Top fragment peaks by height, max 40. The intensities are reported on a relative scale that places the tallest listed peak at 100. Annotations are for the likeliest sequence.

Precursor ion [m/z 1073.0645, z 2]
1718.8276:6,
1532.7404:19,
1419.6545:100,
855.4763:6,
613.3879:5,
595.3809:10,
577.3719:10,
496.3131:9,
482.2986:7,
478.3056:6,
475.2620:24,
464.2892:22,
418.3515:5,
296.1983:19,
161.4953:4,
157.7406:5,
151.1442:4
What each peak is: y(4) at 475.2620; y(13) at 1419.6545; y(14) at 1532.7404; y(16) at 1718.8276; b(6) at 613.3879; b(3)-H2O at 296.1983; b(5)-H2O at 496.3131; b(6)-H2O at 595.3809
Peptide call: VTIISVIPSIDTGVC(+57.02)DAQTR (low, 60%)
Observed mass: 2144.114 Da

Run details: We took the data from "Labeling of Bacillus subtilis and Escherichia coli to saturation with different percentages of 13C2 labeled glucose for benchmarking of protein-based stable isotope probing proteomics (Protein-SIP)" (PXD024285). Species in the dataset: Escherichia coli and Bacillus subtilis subsp. subtilis 6051-HGW. Cell pellets lysed in SDS/DTT buffer at 95 °C, FASP tryptic digestion; 400-800 ng peptides on C18 precolumn and 50 cm PepMap C18 column, 140 min gradient, Q Exactive Plus, MS1 resolution 70,000, data-dependent MS/MS. Recorded for this sample: strain: ATCC 6051; material: cells; medium: Bacillus minimal medium with glucose; treatment: glucose-2-13C labeling; dose: 0% 13C2 glucose (natural abundance). Cleavage enzyme: trypsin. Acquired on Q Exactive Plus with HCD.